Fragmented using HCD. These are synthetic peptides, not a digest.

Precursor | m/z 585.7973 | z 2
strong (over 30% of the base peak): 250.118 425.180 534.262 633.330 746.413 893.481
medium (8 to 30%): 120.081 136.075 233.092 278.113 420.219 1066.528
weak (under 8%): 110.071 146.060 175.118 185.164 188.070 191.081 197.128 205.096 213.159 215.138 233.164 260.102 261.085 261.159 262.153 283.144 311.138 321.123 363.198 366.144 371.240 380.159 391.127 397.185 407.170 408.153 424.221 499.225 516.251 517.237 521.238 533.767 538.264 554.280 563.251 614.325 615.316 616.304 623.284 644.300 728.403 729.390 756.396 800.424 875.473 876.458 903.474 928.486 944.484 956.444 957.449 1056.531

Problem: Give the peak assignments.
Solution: [(175.118, "y1 +R"), (262.153, "y2 +S"), (363.198, "y3 +T"), (420.219, "y4 +G"), (534.262, "y5 +N"), (633.330, "y6 +V"), (746.413, "y7 +L"), (893.481, "y8 +F"), (278.113, "b2 +NY"), (425.180, "b3 +F"), (538.264, "b4 +L"), (516.251, "y5-H2O"), (517.237, "y5-NH3"), (615.316, "y6-H2O"), (616.304, "y6-NH3"), (728.403, "y7-H2O"), (729.390, "y7-NH3"), (875.473, "y8-H2O"), (876.458, "y8-NH3"), (260.102, "b2-H2O"), (261.085, "b2-NH3"), (407.170, "b3-H2O"), (408.153, "b3-NH3"), (521.238, "b4-NH3"), (250.118, "a2"), (397.185, "a3"), (185.164, "int LV-CO"), (213.159, "int LV"), (233.164, "int FL-CO"), (261.159, "int FL"), (283.144, "int YF-CO"), (311.138, "int YF"), (424.221, "int YFL"), (120.081, "imm F"), (136.075, "imm Y")]

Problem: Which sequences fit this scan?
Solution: NYFLVNGTSR
Certainty: 0.99
Not ruled out: none in contention

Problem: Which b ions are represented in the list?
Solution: b2, b3 and b4.

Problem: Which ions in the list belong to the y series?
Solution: y1, y2, y3, y4, y5, y6, y7 and y8.

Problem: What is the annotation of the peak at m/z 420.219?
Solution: The peak at m/z 420.219 belongs to y4, i.e. the last 4 residues (GTSR), charge 1+.

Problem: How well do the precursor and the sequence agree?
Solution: By calculation the m/z is 585.7987, which means an error of -2.5 ppm.